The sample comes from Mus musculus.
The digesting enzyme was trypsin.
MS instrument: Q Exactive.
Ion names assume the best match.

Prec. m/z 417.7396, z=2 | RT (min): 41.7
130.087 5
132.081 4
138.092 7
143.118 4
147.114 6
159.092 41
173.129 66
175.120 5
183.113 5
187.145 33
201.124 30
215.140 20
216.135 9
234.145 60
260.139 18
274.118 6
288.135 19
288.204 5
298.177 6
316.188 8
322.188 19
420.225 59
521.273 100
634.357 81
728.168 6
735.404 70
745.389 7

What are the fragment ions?
- y4+, 521.27
- y5+, 634.36
- y6+, 735.40
- a2+, 173.13
- y2+, 234.15
- y3+, 420.23
- immonium W, 159.09
- internal TI-CO, 187.15
- b2+, 201.12
- internal TI, 215.14
- internal TW, 288.14
- internal TW-CO, 260.14
- y2-H2O+, 216.14
- internal TIT, 316.19
- y1+, 147.11
- internal TIT-H2O, 298.18
- internal WS, 274.12
- b2-H2O+, 183.11
- y1-NH3+, 130.09

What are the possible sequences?
VTITWSK (very strong, 99%)

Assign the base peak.
m/z: 521.273 | Ion: y4+ | Description: the last 4 residues (TWSK), charge 1+

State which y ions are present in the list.
y1, y2, y3, y4, y5 and y6.